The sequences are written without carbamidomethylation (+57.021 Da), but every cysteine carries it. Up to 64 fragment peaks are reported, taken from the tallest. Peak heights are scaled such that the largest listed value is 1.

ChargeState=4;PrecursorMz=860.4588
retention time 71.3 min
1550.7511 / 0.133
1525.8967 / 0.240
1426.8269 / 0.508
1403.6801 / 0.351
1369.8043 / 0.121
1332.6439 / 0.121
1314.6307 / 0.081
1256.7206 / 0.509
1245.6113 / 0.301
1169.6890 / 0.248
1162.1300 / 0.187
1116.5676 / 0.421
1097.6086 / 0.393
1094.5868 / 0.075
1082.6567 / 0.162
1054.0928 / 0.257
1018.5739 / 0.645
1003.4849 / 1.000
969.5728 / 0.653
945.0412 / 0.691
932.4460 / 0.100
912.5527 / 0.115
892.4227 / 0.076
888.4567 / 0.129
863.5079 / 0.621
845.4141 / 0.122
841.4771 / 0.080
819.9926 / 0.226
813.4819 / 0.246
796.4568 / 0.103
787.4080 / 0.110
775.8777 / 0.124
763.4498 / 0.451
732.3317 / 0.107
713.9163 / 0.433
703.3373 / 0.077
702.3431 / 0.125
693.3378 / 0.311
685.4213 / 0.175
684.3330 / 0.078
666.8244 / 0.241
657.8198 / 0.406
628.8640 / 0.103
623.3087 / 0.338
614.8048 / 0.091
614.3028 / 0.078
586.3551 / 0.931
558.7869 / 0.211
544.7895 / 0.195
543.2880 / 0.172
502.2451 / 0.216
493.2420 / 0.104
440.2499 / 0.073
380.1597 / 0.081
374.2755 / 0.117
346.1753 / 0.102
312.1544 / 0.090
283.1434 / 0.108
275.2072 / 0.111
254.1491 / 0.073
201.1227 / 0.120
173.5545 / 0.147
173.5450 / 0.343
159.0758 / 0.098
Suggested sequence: ASLDRPFTDLESAFYSIVGLSSLGVQVPDVKK [almost certain, 99%]
Chemical formula: C156H248N38O49 | Precursor error: -0.6 ppm | Matched intensity: 90% | Backbone bonds with an ion: 25 of 31 | From protein: Dolichyl-diphosphooligosaccharide--protein glycosyltransferase subunit 2 (Rpn2, Q9DBG6) | Species: Mus musculus | Measured neutral mass: 3437.806 Da | Order not shown by the fragments: A1-S2, L3-R5, P6-F7, P28-D29
Fragment annotation: 275.2072 y(2); 374.2755 y(3); 586.3551 y(5); 685.4213 y(6); 813.4819 y(7); 912.5527 y(8); 969.5728 y(9); 1082.6567 y(10); 1169.6890 y(11); 1256.7206 y(12); 628.8640 y(12)^2; 1369.8043 y(13); 1426.8269 y(14); 713.9163 y(14)^2; 1525.8967 y(15); 763.4498 y(15)^2; 819.9926 y(16)^2; 863.5079 y(17)^2; 945.0412 y(18)^2; 1018.5739 y(19)^2; 1054.0928 y(20)^2; 1097.6086 y(21)^2; 1162.1300 y(22)^2; 159.0758 b(2); 543.2880 b(5); 787.4080 b(7); 888.4567 b(8); 1003.4849 b(9); 502.2451 b(9)^2; 1116.5676 b(10); 558.7869 b(10)^2; 1245.6113 b(11); 623.3087 b(11)^2; 1332.6439 b(12); 666.8244 b(12)^2; 1403.6801 b(13); 702.3431 b(13)^2; 1550.7511 b(14); 775.8777 b(14)^2; 796.4568 y(7)-NH3; 254.1491 b(3)-H2O; 493.2420 b(9)-H2O^2; 614.3028 b(11)-H2O^2; 1314.6307 b(12)-H2O; 657.8198 b(12)-H2O^2; 693.3378 b(13)-H2O^2; 201.1227 internal SL; 312.1544 internal VPD; 346.1753 internal PFT; 440.2499 internal PDVK; 614.8048 b(11)-H2O^2+i

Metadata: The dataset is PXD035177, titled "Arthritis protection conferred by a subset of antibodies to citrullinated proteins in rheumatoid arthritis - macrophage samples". The origin of the sample is Mus musculus. Sample conditions: material: macrophage protein extract; treatment: LPS stimulation overnight; dose: 500 ng/ml LPS; extract: immunoprecipitation with biotinylated monoclonal antibody. The protein sample was treated with trypsin for digestion. The instrument in this experiment was Orbitrap Fusion Lumos; ions were fragmented by HCD.